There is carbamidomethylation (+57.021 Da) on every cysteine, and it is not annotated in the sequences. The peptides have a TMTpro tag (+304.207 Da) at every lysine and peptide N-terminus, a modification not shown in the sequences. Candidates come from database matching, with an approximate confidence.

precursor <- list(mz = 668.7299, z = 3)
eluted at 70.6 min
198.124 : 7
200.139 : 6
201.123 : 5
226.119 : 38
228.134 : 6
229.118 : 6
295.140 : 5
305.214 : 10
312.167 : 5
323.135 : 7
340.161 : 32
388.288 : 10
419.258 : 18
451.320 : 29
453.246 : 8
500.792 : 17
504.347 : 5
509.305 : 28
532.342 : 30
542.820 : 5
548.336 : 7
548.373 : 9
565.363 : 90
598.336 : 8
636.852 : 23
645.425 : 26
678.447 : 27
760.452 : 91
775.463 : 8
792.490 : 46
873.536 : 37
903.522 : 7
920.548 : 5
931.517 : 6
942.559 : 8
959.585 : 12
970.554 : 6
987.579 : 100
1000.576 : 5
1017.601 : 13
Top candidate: NLLDLNPQNINK [0.99]
PTMs: only the fixed ones
Molecular formula: C76[13C]14H152N20[15N]4O26
Theoretical neutral mass: 2003.1661 Da
Matched intensity: 90%
Bond coverage: 11 of 11
Measured neutral mass: 2003.168 Da
Order not fixed by the main ion series: none
Ion assignments: 198.124: internal-PQ-CO; 200.139: internal-LN-CO; 201.123: internal-LD-CO; 226.119: internal-PQ; 228.134: internal-LN; 229.118: internal-LD; 305.214: cleaved tag; 340.161: internal-NPQ; 419.258: b1; 451.320: y1; 453.246: internal-LNPQ; 500.792: y6-NH3^2+; 504.347: a2; 509.305: y6^2+; 532.342: b2; 548.336: y2-NH3; 565.363: y2; 645.425: b3; 678.447: y3; 760.452: b4; 775.463: y4-NH3; 792.490: y4; 873.536: b5; 903.522: y5-NH3; 920.548: y5; 959.585: a6; 970.554: b6-NH3; 987.579: b6; 1000.576: y6-NH3; 1017.601: y6

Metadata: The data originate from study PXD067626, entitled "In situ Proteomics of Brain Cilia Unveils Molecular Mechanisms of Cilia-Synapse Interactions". Species sampled: Mus musculus. Sample conditions: extract: streptavidin-enriched biotinylated proteins; fraction: fraction 9. Digested with trypsin. Note that fragmentation was by HCD.